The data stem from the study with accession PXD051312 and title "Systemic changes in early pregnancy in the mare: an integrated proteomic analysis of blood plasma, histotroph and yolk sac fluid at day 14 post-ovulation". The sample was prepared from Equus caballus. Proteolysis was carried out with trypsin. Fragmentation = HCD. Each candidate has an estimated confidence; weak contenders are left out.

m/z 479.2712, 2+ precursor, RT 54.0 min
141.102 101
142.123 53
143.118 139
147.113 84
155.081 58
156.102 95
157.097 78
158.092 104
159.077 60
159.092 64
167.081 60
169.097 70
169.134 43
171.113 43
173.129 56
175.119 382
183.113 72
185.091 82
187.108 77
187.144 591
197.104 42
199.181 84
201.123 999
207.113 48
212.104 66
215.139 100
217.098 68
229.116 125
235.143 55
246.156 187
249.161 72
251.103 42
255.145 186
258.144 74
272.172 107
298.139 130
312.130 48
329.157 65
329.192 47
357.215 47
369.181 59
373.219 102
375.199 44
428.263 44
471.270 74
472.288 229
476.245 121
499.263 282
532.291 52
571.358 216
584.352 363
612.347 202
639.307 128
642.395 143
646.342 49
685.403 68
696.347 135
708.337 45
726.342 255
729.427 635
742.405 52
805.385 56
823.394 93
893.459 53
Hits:
#1 DISAVVTPR | 99%
Elemental formula: C41H72N12O14
Theoretical neutral mass: 956.5291 Da
Precursor error: -1.3 ppm
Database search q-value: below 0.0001
Explained peaks: 143.118 = internal AV-CO, 158.092 = y1-NH3, 159.077 = internal SA, 171.113 = internal AV, 175.119 = y1, 201.123 = a2, 229.116 = b2, 255.145 = y2-NH3, 258.144 = internal SAV, 272.172 = y2, 298.139 = b3-H2O, 357.215 = internal SAVV, 369.181 = b4-H2O, 373.219 = y3, 472.288 = y4, 571.358 = y5, 642.395 = y6, 729.427 = y7